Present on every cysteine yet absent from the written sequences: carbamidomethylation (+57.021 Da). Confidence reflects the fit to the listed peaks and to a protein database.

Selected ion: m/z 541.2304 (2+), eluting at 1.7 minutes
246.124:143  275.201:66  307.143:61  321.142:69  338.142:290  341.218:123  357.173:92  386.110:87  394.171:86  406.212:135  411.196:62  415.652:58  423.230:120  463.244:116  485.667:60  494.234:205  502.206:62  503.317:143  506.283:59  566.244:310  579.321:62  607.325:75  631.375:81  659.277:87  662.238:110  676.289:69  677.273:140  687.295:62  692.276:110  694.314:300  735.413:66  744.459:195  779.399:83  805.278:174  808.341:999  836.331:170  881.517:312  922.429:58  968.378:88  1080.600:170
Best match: CIGGQCVCK, probability 99%
Mods: only the fixed ones
Error: -4.8 ppm
Share of listed intensity explained: 36%
Measured neutral mass: 1080.446 Da
Fragment matches: [(307.14, "y2"), (406.21, "y3"), (566.24, "y4"), (694.31, "y5"), (808.34, "y7"), (677.27, "y5-17"), (246.12, "a2")]

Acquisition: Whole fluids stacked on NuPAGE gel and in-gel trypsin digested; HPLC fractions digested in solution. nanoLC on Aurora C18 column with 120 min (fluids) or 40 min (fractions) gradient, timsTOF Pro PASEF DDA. The sample was digested using trypsin. Instrument | timsTOF Pro.